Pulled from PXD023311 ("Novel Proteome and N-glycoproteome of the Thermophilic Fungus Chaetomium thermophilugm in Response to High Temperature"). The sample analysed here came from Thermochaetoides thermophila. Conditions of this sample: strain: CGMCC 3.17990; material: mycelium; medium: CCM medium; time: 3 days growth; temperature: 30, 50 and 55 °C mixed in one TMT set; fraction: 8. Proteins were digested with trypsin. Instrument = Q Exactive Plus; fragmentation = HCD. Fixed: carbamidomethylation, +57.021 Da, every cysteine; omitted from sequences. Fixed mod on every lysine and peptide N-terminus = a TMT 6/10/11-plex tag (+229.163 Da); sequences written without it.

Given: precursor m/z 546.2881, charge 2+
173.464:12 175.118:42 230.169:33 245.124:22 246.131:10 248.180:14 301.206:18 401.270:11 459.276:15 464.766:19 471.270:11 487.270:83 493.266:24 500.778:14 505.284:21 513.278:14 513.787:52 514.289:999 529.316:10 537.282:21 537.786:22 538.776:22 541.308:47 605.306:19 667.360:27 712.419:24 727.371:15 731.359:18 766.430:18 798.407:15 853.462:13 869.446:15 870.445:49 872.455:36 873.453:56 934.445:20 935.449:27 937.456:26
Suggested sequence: AGEPM(+15.99)VSR
Reliability: 90%
Modified residues: oxidation on M5
Precursor mass error: -2.5 ppm
Intensity explained: 74%
Cleavages seen: 4 of 7
Species: Chaetomium thermophilum
Measured neutral mass: 1090.562 Da
Order not shown by the fragments: G2-E3, P4-M5, V6-S7
Labelled peaks:
- y(1) +R, 175.12
- y(5), 605.31
- b(1) +A, 301.21
- b(3) +GE, 487.27
- b(5) +PM(+15.99), 731.36
- y(2)-17, 245.12
- y(5)-64, 541.31
- y(7)-64, 727.37
- b(5)-64, 667.36
- b(6)-64, 766.43
- b(7)-64, 853.46
- a(3), 459.28
- precursor-64(2+), 514.29
- precursor-18(2+), 537.28
- intact tag, 230.17
- precursor-18(2+) M+1, 537.79